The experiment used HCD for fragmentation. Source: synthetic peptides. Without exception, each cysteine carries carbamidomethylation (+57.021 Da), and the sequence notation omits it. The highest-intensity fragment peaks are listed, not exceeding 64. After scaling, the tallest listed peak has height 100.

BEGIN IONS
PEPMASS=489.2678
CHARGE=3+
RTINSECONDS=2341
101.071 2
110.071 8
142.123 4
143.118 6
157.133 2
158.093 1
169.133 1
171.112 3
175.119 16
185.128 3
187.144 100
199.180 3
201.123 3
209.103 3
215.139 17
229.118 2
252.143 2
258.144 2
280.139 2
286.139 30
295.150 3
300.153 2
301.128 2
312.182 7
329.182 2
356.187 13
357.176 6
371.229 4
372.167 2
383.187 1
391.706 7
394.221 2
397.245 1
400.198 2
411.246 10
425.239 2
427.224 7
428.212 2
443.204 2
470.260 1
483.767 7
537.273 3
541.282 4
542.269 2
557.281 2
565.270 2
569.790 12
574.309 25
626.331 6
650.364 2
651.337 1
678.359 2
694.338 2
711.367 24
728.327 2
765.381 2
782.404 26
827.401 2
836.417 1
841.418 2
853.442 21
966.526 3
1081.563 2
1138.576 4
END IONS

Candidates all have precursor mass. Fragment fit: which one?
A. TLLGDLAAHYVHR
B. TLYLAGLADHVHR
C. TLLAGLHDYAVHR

A. Matched b and y ion counts: 16 for A, 5 for B and 7 for C.

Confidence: 99%
Matched peaks:
110.07 → immonium H
143.12 → int(LG-CO)
157.13 → int(LA-CO)
158.09 → y1-NH3
171.11 → int(LG)
175.12 → y1
185.13 → int(LA)
187.14 → a2
201.12 → int(DL-CO)
209.10 → int(AH)
215.14 → b2
229.12 → int(DL)
280.14 → int(AAH)
286.14 → int(LGD)
295.15 → y2-NH3
300.15 → int(DLA)
301.13 → int(HY)
356.19 → y5^2+
357.18 → int(GDLA)
372.17 → int(AHY)
391.71 → y6^2+
394.22 → y3-NH3
400.20 → int(HYV)
411.25 → y3
427.22 → y7^2+
443.20 → int(AAHY)
483.77 → y8^2+
541.28 → y9^2+
557.28 → y4-NH3
569.79 → y10^2+
574.31 → y4
626.33 → y11^2+
694.34 → y5-NH3
711.37 → y5
765.38 → y6-NH3
782.40 → y6
836.42 → y7-NH3
853.44 → y7
966.53 → y8
1138.58 → y10